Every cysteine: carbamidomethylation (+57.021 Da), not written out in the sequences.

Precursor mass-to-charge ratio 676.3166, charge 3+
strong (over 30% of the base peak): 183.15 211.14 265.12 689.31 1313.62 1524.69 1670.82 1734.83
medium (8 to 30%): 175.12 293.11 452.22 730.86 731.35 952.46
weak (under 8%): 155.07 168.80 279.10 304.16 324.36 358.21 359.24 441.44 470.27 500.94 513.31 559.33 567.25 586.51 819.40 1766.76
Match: YEPLFPYFAYM[Oxidation]REER (prob. 90%)
PTMs: oxidation on M11
Formula: C96H131N21O26S
Calculated monoisotopic mass: 2025.9295 Da
Matched intensity: 83%
Backbone bonds with an ion: 6 of 14
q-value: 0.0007
Observed mass: 2025.928 Da
Order not shown by the fragments: Y1-E2, P6-E13
Annotated peaks:
* 1670.82 = y13-CH4SO
* 1734.83 = y13
* 1313.62 = y10-CH4SO
* 1524.69 = y11
* 689.31 = y10++
* 211.14 = PL internal
* 265.12 = a2
* 183.15 = PL-CO internal
* 293.11 = b2
* 175.12 = y1
* 304.16 = y2
* 358.21 = PLF internal
* 819.40 = y12++

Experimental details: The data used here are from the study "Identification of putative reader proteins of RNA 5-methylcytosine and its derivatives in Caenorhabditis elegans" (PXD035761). The biological source of the sample is Caenorhabditis elegans. The sample: material: whole worm lysate, RNA bait pulldown; time: gravid adult; medium: NGM plates with E. coli HB101. Protease: trypsin. Spectra were acquired on Q Exactive. Multiply charged fragments may be listed at their singly charged m/z, since the data were charge-deconvoluted.